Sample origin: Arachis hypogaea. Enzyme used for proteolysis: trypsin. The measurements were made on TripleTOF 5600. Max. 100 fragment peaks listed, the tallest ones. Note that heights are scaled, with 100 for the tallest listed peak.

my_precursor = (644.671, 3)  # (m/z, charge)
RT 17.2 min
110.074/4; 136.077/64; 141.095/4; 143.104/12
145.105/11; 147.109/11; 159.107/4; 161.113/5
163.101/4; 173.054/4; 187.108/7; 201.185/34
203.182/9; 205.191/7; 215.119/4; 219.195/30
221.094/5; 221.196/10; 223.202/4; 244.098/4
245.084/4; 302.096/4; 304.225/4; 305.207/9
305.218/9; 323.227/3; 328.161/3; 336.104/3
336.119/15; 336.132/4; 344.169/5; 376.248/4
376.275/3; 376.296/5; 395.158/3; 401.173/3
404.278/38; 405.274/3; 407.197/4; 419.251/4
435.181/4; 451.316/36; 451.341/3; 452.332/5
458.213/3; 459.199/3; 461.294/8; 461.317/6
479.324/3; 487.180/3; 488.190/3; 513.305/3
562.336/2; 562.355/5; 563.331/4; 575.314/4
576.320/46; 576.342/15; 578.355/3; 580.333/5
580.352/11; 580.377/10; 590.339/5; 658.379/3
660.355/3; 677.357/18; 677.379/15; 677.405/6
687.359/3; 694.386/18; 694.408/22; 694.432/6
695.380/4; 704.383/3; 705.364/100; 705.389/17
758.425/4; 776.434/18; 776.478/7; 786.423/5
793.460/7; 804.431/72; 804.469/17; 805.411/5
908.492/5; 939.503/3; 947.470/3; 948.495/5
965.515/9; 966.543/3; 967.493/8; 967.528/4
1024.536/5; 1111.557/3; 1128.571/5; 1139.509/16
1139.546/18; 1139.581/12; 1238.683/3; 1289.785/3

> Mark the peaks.
451.316 [y1+] | 580.352 [y2+] | 694.408 [y3+] | 793.460 [y4+] | 908.492 [y5+] | 965.515 [y6+] | 1128.571 [y7+] | 404.278 [b1+] | 461.294 [b2+] | 576.320 [b3+] | 705.364 [b4+] | 804.431 [b5+] | 967.493 [b6+] | 1024.536 [b7+] | 1139.546 [b8+] | 562.355 [y2-H2O+] | 563.331 [y2-NH3+] | 677.379 [y3-NH3+] | 776.434 [y4-NH3+] | 948.495 [y6-NH3+] | 1111.557 [y7-NH3+] | 687.359 [b4-H2O+] | 786.423 [b5-H2O+] | 376.275 [a1+] | 939.503 [a6+] | 173.054 [GD internal] | 302.096 [GDE internal] | 435.181 [VYGD internal] | 136.077 [Y immonium] | 305.207 [tag ion]

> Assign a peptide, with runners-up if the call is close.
{"(itraq8)-VGDEVYGDVNEK(itraq8)": "confident, 99%"}

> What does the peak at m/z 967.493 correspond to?
The ion observed at m/z 967.493 is b6+. It represents the first 6 residues (VGDEVY), charge 1+.

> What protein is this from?
Enoyl reductase (ER) domain-containing protein (Ahy_B03g062760, A0A444ZV87), residues 159 to 170; number of other genes with the same peptide: 1.